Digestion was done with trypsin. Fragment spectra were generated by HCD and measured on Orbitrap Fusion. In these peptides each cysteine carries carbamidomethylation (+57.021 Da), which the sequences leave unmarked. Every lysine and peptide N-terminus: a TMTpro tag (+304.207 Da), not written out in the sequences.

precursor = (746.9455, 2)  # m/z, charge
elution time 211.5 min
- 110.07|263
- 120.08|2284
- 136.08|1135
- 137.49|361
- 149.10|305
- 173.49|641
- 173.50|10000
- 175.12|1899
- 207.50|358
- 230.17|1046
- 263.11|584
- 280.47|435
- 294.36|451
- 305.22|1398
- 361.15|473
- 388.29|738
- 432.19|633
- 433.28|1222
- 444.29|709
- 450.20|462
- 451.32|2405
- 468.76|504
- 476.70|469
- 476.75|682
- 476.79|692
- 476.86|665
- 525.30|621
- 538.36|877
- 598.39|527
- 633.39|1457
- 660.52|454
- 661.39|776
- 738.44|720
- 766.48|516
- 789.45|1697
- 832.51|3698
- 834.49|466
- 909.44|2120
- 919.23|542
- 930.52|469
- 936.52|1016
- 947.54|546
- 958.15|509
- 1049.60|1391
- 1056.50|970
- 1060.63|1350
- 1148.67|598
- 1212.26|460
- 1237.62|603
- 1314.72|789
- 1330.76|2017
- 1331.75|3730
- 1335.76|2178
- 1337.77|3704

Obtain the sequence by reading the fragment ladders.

The uncharged mass of the precursor at m/z 746.9455 (2+) is 1491.876 Da.

We read the y series from the C-terminus, starting from water plus a proton (19.018):
y1 175.12: +156.10 = R
y? 444.29: +269.17 = a gap, perhaps L/I + R
y? 832.51: +388.22 = a stretch of undetermined residues
y? 947.54: +115.03 = D
y? 1060.63: +113.09 = L/I
From: last y ion; to: whole peptide (MH+); difference: 432.25 = Q with the terminal +304.21

b series read N-terminus first; origin at a proton (1.007):
b1 433.28: +432.27 = Q with the terminal +304.21
b3 661.39: +228.11 = a gap, perhaps D + L/I, or E + V, or M + P
b4 789.45: +128.06 = Q
b5 936.52: +147.07 = F
b6 1049.60: +113.08 = L/I
b7 1148.67: +99.07 = V
The gap from the last b ion to the whole peptide (MH+, less water) is 326.20, which corresponds to a stretch of undetermined residues

Across the two ladders, b 1148.67 to the complement of y 175.12: 170.10 = a gap, perhaps A + V, or G + L/I

The steps fix QLDQFLV(170.10 Da)R, where a mass stands for residues that they leave open. Mass does not tell L from I, so L stands for either.

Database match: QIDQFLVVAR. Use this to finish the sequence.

170.10 = VA (calculated 170.106)
Its calculated mass is 1491.873 Da, and the precursor gives 1491.876.

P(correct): 99%
Peak identities: y1+ at 175.12; y4+ at 444.29; y7+ at 832.51; y8+ at 947.54; y9+ at 1060.63; b1+ at 433.28; b3+ at 661.39; b4+ at 789.45; b5+ at 936.52; b6+ at 1049.60; b7+ at 1148.67; y8-NH3+ at 930.52; a3+ at 633.39; parent-NH3++ at 738.44; immonium F at 120.08; tag ion at 305.22